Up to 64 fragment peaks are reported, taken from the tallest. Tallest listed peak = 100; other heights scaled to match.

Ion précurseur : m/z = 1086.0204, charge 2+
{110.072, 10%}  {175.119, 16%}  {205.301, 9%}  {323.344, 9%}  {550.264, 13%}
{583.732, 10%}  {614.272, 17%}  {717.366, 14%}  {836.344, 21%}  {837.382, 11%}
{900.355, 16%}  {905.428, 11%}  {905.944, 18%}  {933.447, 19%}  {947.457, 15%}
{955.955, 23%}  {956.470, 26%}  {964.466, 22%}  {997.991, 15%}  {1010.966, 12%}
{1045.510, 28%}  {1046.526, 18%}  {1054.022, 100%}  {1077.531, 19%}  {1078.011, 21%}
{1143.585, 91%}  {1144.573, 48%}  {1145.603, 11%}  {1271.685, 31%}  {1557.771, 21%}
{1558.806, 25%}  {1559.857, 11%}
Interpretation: LM[Oxidation]THDGNDKPLSENEIWR
Match probability: 99%
Close rivals: nothing close
Matched intensity: 53%
Bonds covered: 9 of 17
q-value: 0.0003
Source protein: Carnitine O-acetyltransferase, mitochondrial (CAT2, P32796)
Protein's organism: Saccharomyces cerevisiae
Assignments: {"110.072": "imm H", "175.119": "y(1)+", "550.264": "b(5)-CH4SO+", "717.366": "y(5)+", "900.355": "b(8)+", "905.428": "y(15)++", "933.447": "y(7)+", "955.955": "y(16)++", "1046.526": "y(8)+", "1054.022": "precursor-CH4SO++", "1143.585": "y(9)+", "1271.685": "y(10)+", "1557.771": "y(13)+"}

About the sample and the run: Species of origin: Saccharomyces cerevisiae. Recorded for this sample: material: mitochondria; genotype: fmp40 deletion; method: Orbitrap Exploris 480, DDA positive mode. Proteolysis: trypsin. The fragmentation method was HCD.